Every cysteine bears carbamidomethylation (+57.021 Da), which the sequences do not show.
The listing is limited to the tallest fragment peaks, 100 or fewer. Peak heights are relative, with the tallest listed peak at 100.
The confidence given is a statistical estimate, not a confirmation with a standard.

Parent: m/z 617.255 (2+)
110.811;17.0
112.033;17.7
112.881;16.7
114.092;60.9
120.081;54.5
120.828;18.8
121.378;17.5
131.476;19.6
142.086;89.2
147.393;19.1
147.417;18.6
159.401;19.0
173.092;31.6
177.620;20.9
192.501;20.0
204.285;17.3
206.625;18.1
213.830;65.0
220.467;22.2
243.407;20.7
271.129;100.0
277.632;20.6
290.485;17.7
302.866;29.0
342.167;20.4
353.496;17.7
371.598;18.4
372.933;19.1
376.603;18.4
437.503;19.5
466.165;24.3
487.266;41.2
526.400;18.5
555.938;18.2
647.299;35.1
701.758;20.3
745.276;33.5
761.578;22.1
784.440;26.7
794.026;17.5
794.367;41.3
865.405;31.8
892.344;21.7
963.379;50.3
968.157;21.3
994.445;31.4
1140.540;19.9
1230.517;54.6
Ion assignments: 745.276 -> y5, 892.344 -> y6, 963.379 -> y7, 142.086 -> b1, 271.129 -> b2, 342.167 -> b3, 487.266 -> y4-H3PO4, 647.299 -> y5-H3PO4, 794.367 -> y6-H3PO4, 865.405 -> y7-H3PO4, 994.445 -> y8-H3PO4, 114.092 -> a1, 120.081 -> imm F
Call: (+42.01)-VEAFCAT(+79.97)WK
Est. probability: 0.99
Other contenders: none in contention
PTMs: acetylation on the N-terminus and phosphorylation on T7; Chemical formula: C53H77N12O18PS; Theoretical neutral mass: 1232.4937 Da; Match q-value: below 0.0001; Source protein: Fatty acid-binding protein, brain (FABP7, O15540); Precursor neutral mass: 1232.495 Da; Order not fixed by the main ion series: C5-K9

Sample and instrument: The sample derives from Homo sapiens. Cryostat sections lysed in SDS/DTT, alkylated, ethanol precipitated; lysines chemically acetylated with NAS-d3 for global/acetylome, or Fe(III)-IMAC phosphopeptide enrichment; tryptic digestion; nanoLC C18 on Q Exactive HF-X, top20 or top15 DDA. Conditions of this sample: material: brain tissue, entorhinal cortex; clinical group: Alzheimer's disease (Braak stage III-IV); extract: Fe(III)-IMAC phosphopeptide enrichment. Peptides were generated by digestion with trypsin. Precursor fragmentation: HCD.